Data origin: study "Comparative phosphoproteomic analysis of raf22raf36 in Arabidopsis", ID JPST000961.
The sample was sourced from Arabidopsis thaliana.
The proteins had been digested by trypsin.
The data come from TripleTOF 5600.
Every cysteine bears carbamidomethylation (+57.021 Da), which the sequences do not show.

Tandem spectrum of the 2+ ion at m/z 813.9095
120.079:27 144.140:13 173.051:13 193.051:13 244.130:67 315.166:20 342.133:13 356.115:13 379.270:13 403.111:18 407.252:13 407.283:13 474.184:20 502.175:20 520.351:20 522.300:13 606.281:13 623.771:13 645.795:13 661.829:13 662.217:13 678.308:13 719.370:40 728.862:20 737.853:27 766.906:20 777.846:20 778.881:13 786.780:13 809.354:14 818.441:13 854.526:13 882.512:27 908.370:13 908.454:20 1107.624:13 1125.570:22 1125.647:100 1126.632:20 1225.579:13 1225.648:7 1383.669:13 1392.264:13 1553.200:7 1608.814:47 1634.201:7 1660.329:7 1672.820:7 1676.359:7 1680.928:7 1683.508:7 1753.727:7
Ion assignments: y2 +PQ 244.130, y3 +A 315.166, y6 +GFS 606.281, y7 +I 719.370, y8 +V 818.441, y11 +PPL 1125.647, b4 403.111, b5 +V 502.175, b8 +PPL 809.354, b9 +V 908.454, b14 1383.669, y11-H2O 1107.624, a5 474.184, int PPLVI 520.351, imm F 120.079
Assignment: DGDDVPPLVIGFSAPQ 0.65; else none of these 0.35
Neutral mass: 1625.804 Da